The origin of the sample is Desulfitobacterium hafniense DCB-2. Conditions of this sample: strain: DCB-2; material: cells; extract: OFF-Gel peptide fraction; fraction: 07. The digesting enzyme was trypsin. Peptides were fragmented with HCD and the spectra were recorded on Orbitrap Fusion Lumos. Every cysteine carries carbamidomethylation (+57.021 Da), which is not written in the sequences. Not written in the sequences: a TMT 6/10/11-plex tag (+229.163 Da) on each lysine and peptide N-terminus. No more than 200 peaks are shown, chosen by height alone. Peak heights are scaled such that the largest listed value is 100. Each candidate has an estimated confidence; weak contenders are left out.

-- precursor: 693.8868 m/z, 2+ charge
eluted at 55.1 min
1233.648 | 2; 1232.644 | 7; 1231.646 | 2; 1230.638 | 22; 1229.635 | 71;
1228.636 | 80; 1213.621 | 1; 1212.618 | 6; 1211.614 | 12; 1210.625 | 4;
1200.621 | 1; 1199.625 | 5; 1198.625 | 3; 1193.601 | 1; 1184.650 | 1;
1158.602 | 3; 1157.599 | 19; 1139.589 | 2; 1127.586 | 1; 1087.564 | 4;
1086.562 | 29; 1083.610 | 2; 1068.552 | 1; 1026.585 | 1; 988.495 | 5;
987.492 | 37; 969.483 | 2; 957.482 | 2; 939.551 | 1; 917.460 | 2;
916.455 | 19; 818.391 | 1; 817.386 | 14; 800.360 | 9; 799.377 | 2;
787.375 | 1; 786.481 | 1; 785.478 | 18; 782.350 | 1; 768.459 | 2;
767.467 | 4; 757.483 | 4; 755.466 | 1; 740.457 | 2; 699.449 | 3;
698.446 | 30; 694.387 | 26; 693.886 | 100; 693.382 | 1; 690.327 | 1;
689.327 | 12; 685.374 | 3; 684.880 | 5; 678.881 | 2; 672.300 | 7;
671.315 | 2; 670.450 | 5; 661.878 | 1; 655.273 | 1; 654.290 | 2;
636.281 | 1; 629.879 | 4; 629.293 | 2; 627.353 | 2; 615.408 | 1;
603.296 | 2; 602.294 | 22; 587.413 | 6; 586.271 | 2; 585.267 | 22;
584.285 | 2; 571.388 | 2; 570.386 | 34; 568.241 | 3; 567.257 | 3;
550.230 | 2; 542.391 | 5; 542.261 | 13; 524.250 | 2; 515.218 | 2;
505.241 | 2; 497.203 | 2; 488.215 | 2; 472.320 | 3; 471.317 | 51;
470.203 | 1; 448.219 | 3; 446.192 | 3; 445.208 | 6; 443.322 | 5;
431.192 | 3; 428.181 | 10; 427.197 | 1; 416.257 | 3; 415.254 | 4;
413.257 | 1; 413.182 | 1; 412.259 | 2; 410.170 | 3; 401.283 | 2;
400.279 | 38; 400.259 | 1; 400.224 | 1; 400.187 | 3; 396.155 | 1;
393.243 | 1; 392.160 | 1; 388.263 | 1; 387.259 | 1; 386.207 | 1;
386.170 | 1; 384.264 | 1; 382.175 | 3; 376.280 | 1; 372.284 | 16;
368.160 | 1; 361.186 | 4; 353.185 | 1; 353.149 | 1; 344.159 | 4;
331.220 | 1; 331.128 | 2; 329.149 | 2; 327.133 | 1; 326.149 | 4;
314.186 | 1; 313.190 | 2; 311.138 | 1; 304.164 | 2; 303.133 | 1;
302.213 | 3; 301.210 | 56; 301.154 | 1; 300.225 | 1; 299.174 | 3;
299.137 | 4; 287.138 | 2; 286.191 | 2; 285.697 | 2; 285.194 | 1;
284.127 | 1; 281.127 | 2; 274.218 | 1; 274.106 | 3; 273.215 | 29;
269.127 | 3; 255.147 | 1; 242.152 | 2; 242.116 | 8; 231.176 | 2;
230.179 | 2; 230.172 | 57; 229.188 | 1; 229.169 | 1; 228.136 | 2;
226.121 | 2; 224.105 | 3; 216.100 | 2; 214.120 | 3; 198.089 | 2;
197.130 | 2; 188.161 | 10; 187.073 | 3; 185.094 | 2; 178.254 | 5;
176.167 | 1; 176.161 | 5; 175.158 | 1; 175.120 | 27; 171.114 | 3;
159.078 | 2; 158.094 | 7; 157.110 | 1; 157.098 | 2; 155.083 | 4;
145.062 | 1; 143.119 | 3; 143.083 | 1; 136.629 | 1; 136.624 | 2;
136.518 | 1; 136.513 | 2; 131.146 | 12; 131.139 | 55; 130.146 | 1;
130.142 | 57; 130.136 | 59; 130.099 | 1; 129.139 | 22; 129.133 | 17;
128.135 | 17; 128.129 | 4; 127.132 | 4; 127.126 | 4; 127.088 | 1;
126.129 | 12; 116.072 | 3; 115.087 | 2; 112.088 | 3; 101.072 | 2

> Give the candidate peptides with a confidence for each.
  AVAVQSPGSGER (prob. 0.99)

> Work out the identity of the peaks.
immonium Q = 101.072 | immonium R-NH3 = 112.088 | tag reporter = 126.129 | int PG-CO = 127.088 | tag reporter = 127.126 | tag reporter = 127.132 | tag reporter = 128.129 | tag reporter = 128.135 | tag reporter = 129.133 | tag reporter = 129.139 | tag reporter = 130.136 | tag reporter = 130.142 | tag reporter = 130.146 | tag reporter = 131.139 | tag reporter = 131.146 | int VA-CO = 143.119 | int GS = 145.062 | int PG = 155.083 | int SP-CO = 157.098 | y1-H2O = 157.110 | y1-NH3 = 158.094 | int GE-CO = 159.078 | int VA = 171.114 | y1 = 175.120 | int SP = 185.094 | int GE = 187.073 | int QS-H2O = 198.089 | int QS = 216.100 | int SPG-H2O = 224.105 | int VQ = 228.136 | cleaved tag = 230.172 | cleaved tag isotope = 231.176 | int SPG = 242.116 | a1 = 273.215 | int SGE = 274.106 | a1 isotope = 274.218 | y2-NH3 = 287.138 | int PGSG = 299.137 | int AVQ = 299.174 | b1 = 301.210 | b1 isotope = 302.213 | y2 = 304.164 | int SPGS = 329.149 | int GSGE = 331.128 | y3-NH3 = 344.159 | y3 = 361.186 | a2 = 372.284 | int AVQS = 386.207 | y8-H2O++ = 400.187 | b2 = 400.279 | b2 isotope = 401.283 | int PGSGE = 428.181 | y4-NH3 = 431.192 | a3 = 443.322 | y4 = 448.219 | b3 = 471.317 | b3 isotope = 472.320 | y5-NH3 = 488.215 | y5 = 505.241 | a4 = 542.391 | b4 = 570.386 | b4 isotope = 571.388 | y6-H2O = 584.285 | y6-NH3 = 585.267 | y6-NH3 isotope = 586.271 | y6 = 602.294 | y6 isotope = 603.296 | a5 = 670.450 | y7-H2O = 671.315 | y7-NH3 = 672.300 | prec-H2O++ = 684.880 | y7 = 689.327 | y7 isotope = 690.327 | prec++ = 693.886 | prec++ isotope = 694.387 | b5 = 698.446 | b5 isotope = 699.449 | a6 = 757.483 | b6-H2O = 767.467 | b6 = 785.478 | b6 isotope = 786.481 | y8-H2O = 799.377 | y8-NH3 = 800.360 | y8 = 817.386 | y8 isotope = 818.391 | y9 = 916.455 | y9 isotope = 917.460 | b8 = 939.551 | y10-H2O = 969.483 | y10 = 987.492 | y10 isotope = 988.495 | b9 = 1026.585 | y11-H2O = 1068.552 | b10 = 1083.610 | y11 = 1086.562 | y11 isotope = 1087.564